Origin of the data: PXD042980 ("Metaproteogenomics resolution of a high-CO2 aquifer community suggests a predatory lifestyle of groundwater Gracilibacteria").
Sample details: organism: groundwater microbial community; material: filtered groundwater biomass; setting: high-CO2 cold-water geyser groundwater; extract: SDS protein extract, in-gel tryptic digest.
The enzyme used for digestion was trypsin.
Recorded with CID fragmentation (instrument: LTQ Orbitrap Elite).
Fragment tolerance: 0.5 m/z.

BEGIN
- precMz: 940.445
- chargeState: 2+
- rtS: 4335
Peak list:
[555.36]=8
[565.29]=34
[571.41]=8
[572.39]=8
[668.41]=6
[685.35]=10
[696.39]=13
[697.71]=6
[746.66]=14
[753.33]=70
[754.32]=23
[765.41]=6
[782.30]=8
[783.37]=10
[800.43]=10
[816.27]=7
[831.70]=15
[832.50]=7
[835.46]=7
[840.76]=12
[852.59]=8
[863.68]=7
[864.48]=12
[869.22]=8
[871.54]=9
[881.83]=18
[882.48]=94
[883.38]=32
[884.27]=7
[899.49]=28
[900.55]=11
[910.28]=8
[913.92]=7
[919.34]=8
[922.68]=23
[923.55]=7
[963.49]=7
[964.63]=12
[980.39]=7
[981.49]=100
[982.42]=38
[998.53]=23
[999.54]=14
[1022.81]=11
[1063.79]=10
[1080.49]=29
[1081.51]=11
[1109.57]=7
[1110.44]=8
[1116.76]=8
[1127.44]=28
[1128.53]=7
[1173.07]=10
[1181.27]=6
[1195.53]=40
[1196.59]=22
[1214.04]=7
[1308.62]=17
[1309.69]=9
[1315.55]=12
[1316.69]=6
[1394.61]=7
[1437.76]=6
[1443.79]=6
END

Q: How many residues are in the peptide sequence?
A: The peptide is 16 residues long.

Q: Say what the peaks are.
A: 565.29 y4, 696.39 y5, 753.33 y6, 882.48 y7, 981.49 y8, 1080.49 y9, 1195.53 y10, 1308.62 y11, 1437.76 y12, 685.35 b6, 800.43 b7, 899.49 b8, 998.53 b9, 1127.44 b10, 1315.55 b12, 1443.79 b13, 963.49 y8-H2O, 555.36 b5-NH3, 668.41 b6-NH3, 782.30 b7-H2O, 783.37 b7-NH3, 1109.57 b10-H2O, 1110.44 b10-NH3, 754.32 y6 isotope, 883.38 y7 isotope, 900.55 b8 isotope, 982.42 y8 isotope, 999.54 b9 isotope, 1081.51 y9 isotope, 1128.53 b10 isotope, 1196.59 y10 isotope, 1309.69 y11 isotope, 1316.69 b12 isotope

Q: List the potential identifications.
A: SLQNELDVVEGMQFDR
Probability: 99%

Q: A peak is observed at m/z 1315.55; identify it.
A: m/z 1315.55 is labelled b12, which refers to the first 12 residues (SLQNELDVVEGM), charge 1+.